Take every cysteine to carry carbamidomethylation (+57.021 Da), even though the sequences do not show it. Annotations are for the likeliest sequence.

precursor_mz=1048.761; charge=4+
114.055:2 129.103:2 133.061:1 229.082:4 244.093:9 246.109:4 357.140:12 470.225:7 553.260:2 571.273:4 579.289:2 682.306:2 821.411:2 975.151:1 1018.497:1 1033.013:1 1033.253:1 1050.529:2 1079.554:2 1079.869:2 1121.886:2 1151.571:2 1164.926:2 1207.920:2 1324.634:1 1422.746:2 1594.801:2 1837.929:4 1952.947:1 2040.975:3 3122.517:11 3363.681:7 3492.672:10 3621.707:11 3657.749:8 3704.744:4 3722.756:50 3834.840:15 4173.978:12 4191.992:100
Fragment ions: y5 579.289, y7 +EL 821.411, y13 1422.746, y15 +GD 1594.801, y17 +KD 1837.929, y18 +D 1952.947, y19^2 +F 1050.529, y28 3122.517, y30 +QI 3363.681, y30^3 1121.886, y31 +E 3492.672, y31^3 1164.926, y32 +E 3621.707, y32^3 1207.920, y33 +T 3722.756, b1 +[+42.0106]-A 114.055, b2 +D 229.082, b3 +Q 357.140, b4 +L 470.225, b5 +T 571.273, y33-H2O 3704.744, b5-H2O 553.260, b6-H2O 682.306, p 4191.992, int(DQ) 244.093
Best candidate: [+42.0106]-ADQLTEEQIAEFKEAFSLFDKDGDGTITTKELGTVM[+15.9949]R [very likely, 90%]
Modifications: acetylation on the N-terminus and oxidation on M36
Calculated monoisotopic mass: 4191.0206 Da
Backbone bonds with an ion: 15 of 36
Precursor neutral mass: 4191.015 Da

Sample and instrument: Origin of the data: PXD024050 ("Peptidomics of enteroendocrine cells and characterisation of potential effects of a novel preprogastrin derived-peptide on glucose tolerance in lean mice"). Taxonomy: Mus musculus. The protease here was trypsin. Instrument of acquisition: Q Exactive.